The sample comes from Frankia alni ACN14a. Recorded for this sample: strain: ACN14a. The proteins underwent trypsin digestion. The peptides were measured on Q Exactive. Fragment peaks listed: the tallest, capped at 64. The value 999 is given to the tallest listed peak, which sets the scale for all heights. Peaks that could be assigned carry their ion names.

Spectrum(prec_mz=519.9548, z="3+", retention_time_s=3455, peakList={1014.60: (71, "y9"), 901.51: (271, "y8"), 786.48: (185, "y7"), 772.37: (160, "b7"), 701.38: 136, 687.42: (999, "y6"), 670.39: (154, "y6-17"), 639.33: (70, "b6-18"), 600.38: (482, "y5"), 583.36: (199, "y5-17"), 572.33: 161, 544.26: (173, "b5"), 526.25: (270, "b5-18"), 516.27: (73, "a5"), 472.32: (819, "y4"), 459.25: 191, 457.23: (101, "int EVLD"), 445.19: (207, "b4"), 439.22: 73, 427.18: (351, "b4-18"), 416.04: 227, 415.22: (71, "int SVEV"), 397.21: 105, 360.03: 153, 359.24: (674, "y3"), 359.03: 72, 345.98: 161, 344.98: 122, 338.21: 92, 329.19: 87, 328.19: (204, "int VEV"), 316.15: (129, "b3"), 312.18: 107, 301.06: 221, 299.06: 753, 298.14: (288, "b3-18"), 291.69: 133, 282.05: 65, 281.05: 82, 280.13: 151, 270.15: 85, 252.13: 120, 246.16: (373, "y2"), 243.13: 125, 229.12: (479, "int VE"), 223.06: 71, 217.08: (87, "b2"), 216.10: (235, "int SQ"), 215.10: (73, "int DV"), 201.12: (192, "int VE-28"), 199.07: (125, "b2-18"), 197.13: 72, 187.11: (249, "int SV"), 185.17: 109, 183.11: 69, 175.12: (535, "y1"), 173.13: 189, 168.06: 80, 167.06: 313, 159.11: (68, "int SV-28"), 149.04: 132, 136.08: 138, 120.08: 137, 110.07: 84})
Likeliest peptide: ESVEVLDVSQLLAR (0.99)
Modifications: none
Calculated monoisotopic mass: 1556.8410 Da
Precursor error: +1.0 ppm
Matched intensity: 63%
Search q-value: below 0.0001
Source protein: 4Fe-4S ferredoxin-type domain-containing protein (FRAAL6636, Q0RBC7)
Taxon: Frankia alni
Precursor neutral mass: 1556.843 Da
Order not fixed by the main ion series: E1-S2